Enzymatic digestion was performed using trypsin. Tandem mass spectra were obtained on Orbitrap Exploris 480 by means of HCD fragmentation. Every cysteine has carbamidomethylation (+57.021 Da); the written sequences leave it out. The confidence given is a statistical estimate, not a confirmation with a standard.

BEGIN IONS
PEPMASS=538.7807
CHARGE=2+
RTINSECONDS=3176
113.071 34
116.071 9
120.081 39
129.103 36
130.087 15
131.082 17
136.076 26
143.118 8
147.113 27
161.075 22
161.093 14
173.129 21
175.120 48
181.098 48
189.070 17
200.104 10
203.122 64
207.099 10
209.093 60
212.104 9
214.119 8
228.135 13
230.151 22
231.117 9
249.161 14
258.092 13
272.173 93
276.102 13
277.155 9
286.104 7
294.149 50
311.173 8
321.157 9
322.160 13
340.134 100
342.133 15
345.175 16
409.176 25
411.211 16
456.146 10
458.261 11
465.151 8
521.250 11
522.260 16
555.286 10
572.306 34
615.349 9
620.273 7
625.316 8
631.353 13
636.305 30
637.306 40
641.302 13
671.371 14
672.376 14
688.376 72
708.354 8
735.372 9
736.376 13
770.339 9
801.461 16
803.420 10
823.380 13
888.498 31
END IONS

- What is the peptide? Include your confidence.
  * GMSLGSQLQR | 99%

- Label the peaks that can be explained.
  161.075 [a2], 175.120 [y1], 189.070 [b2], 258.092 [b3-H2O], 276.102 [b3], 631.353 [y5], 688.376 [y6], 801.461 [y7], 888.498 [y8]